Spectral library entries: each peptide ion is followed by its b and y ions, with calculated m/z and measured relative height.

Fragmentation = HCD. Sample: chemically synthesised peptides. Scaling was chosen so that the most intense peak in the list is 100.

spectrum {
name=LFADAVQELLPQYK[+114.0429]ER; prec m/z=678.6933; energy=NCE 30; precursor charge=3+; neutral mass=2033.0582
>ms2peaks
(175.1190 2%) [y1]  (261.1598 14%) [b2]  (304.1616 2%) [y2]  (332.1969 2%) [b3]  (447.2238 2%) [b4]  (467.7407 42%) [y6²⁺]  (518.2609 3%) [b5]  (524.2827 4%) [y7²⁺]
(546.2994 4%) [y3]  (617.3293 4%) [b6]  (709.3628 12%) [y4]  (745.3879 3%) [b7]  (837.4213 5%) [y5]  (874.4305 16%) [b8]  (887.4601 3%) [y14²⁺]  (934.4741 100%) [y6]
(987.5146 6%) [b9]  (1047.5582 13%) [y7]  (1160.6422 5%) [y8]  (1289.6848 4%) [y9]  (1417.7434 3%) [y10]
}

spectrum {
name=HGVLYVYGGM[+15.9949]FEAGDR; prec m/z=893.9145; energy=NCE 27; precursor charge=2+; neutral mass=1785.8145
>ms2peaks
(175.1190 31%) [y1]  (195.0876 80%) [b2]  (294.1561 100%) [b3]  (347.1674 7%) [y3]  (407.2401 78%) [b4]  (418.2045 24%) [y4]  (547.2471 6%) [y5]  (570.3035 66%) [b5]
(669.3719 83%) [b6]  (690.7981 5%) [y12²⁺]  (694.3155 6%) [y6]  (832.4352 33%) [b7]  (889.4567 8%) [b8]  (898.3723 16%) [y8]  (955.3938 53%) [y9]  (1118.4572 86%) [y10]
(1217.5255 51%) [y11]  (1380.5889 48%) [y12]  (1493.6730 46%) [y13]  (1592.7413 17%) [y14]  (1649.7628 11%) [y15]
}

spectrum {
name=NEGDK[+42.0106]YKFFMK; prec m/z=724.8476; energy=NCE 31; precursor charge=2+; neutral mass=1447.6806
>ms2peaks
(147.1128 67%) [y1]  (244.0928 49%) [b2]  (278.1533 56%) [y2]  (416.1412 7%) [b4]  (425.2217 40%) [y3]  (572.2901 55%) [y4]  (574.7941 11%) [y8²⁺]  (586.2467 8%) [b5]
(603.3048 83%) [y9²⁺]  (667.8261 29%) [y10²⁺]  (700.3851 29%) [y5]  (863.4484 46%) [y6]  (1024.4734 9%) [b8]  (1033.5540 32%) [y7]  (1148.5809 21%) [y8]  (1171.5419 28%) [b9]
(1205.6023 100%) [y9]  (1302.5823 8%) [b10]
}

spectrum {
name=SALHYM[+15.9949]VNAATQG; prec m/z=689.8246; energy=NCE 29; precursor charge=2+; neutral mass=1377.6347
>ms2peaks
(159.0764 14%) [b2]  (204.0979 100%) [y2]  (305.1456 61%) [y3]  (409.2194 29%) [b4]  (466.7184 48%) [b8²⁺]  (502.2369 93%) [b9²⁺]  (572.2827 32%) [b5]  (588.2793 32%) [b11²⁺]
(719.3181 30%) [b6]  (818.3865 52%) [b7]  (932.4294 41%) [b8]  (1003.4666 50%) [b9]  (1074.5037 82%) [b10]  (1175.5514 28%) [b11]
}

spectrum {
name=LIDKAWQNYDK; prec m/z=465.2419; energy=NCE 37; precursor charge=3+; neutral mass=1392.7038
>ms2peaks
(147.1128 70%) [y1]  (227.1754 16%) [b2]  (262.1397 85%) [y2]  (425.2031 60%) [y3]  (427.1956 1%) [y6²⁺]  (526.7616 18%) [y8²⁺]  (539.2460 86%) [y4]  (541.3344 6%) [b5]
(584.2751 17%) [y9²⁺]  (640.8171 2%) [y10²⁺]  (667.3046 48%) [y5]  (853.3839 86%) [y6]  (924.4210 100%) [y7]  (1052.5160 11%) [y8]  (1167.5430 8%) [y9]
}

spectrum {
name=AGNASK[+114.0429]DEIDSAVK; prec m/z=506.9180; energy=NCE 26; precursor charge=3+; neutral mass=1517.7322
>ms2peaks
(129.0659 20%) [b2]  (147.1128 12%) [y1]  (243.1088 27%) [b3]  (246.1812 8%) [y2]  (260.1423 2%) [y5²⁺]  (314.1459 17%) [b4]  (316.6843 8%) [y6²⁺]  (317.2183 5%) [y3]
(322.1616 2%) [b6²⁺]  (379.6750 6%) [b7²⁺]  (404.2504 24%) [y4]  (438.7191 2%) [y8²⁺]  (444.1963 7%) [b8²⁺]  (500.7383 1%) [b9²⁺]  (519.2773 100%) [y5]  (558.2518 2%) [b10²⁺]
(559.7880 22%) [y9²⁺]  (603.3041 66%) [y10²⁺]  (632.3614 56%) [y6]  (638.8226 41%) [y11²⁺]  (643.3158 4%) [b6]  (695.8441 37%) [y12²⁺]  (724.3548 45%) [y13²⁺]  (758.3428 7%) [b7]
(761.4039 21%) [y7]  (876.4309 36%) [y8]  (887.3854 22%) [b8]  (1118.5688 3%) [y9]  (1205.6008 3%) [y10]
}

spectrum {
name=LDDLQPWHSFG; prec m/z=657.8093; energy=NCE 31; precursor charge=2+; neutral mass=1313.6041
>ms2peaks
(229.1183 30%) [b2]  (344.1452 100%) [b3]  (447.1987 35%) [y4]  (457.2293 14%) [b4]  (585.2878 9%) [b5]  (633.2780 8%) [y5]  (730.3307 94%) [y6]  (858.3893 4%) [y7]
(971.4734 5%) [y8]  (1086.5004 7%) [y9]  (1201.5272 9%) [y10]
}

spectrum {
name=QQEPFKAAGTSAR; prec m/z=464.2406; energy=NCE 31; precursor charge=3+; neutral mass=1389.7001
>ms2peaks
(175.1190 18%) [y1]  (246.1561 6%) [y2]  (257.1244 3%) [b2]  (333.1881 20%) [y3]  (381.2169 25%) [y8²⁺]  (386.1670 4%) [b3]  (434.2358 16%) [y4]  (454.7511 12%) [y9²⁺]
(491.2572 93%) [y5]  (503.2774 55%) [y10²⁺]  (562.2944 90%) [y6]  (567.7988 8%) [y11²⁺]  (630.2882 5%) [b5]  (631.8280 4%) [y12²⁺]  (633.3315 100%) [y7]  (761.4265 23%) [y8]
(908.4948 9%) [y9]  (1005.5476 3%) [y10]
}